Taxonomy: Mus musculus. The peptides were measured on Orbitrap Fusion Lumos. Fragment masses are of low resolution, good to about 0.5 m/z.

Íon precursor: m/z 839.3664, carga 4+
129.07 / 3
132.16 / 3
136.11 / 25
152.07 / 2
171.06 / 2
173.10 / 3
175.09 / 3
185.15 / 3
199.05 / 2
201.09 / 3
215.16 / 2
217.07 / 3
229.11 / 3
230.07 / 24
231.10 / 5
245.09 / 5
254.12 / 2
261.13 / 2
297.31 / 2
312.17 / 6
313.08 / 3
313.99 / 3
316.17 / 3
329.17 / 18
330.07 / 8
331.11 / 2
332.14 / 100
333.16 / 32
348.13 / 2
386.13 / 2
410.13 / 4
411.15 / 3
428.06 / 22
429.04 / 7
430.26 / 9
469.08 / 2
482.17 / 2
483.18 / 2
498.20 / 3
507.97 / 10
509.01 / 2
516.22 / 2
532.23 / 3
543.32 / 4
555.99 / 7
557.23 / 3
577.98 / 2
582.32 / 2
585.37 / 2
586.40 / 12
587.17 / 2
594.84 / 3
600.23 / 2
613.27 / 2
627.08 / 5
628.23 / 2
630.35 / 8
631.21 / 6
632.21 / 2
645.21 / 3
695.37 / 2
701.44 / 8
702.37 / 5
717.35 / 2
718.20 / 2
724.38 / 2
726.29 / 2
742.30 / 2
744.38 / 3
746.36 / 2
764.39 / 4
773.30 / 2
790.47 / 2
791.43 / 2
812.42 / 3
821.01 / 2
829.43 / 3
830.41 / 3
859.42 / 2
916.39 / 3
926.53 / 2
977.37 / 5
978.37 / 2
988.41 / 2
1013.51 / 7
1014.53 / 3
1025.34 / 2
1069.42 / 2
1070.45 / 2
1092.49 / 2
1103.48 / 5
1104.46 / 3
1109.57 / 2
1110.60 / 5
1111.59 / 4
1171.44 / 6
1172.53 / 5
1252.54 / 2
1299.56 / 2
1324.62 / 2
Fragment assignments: [(175.09, "y1"), (215.16, "y2-NH3"), (230.07, "a3"), (312.17, "y3-NH3"), (329.17, "y3"), (430.26, "y4"), (498.20, "b5-H2O"), (516.22, "b5"), (543.32, "y5"), (630.35, "y6"), (645.21, "b6"), (701.44, "y7"), (702.37, "y7 M+1"), (744.38, "b7"), (764.39, "y15++"), (812.42, "y8-NH3"), (829.43, "y8"), (859.42, "b8"), (988.41, "b9"), (1013.51, "y10"), (1014.53, "y10 M+1"), (1103.48, "b10"), (1104.46, "b10 M+1"), (1110.60, "y11"), (1111.59, "y11 M+1"), (1299.56, "b12-H3PO4")]
Sequence: LGSEEEVDEDLT(ph)VDESSQDSPPSQASLTPGR (40%); alternatively LGSEEEVDEDLTVDES(ph)SQDSPPSQASLTPGR (30%); alternatively LGSEEEVDEDLTVDESSQDS(ph)PPSQASLTPGR (20%); alternatively LGSEEEVDEDLTVDESS(ph)QDSPPSQASLTPGR (5%)
The fragments leave the site open.
From protein: Microtubule-associated protein tau (Mapt, P10637)
Protein positions: 186-216
Protein's organism: Mus musculus
Observed mass: 3353.436 Da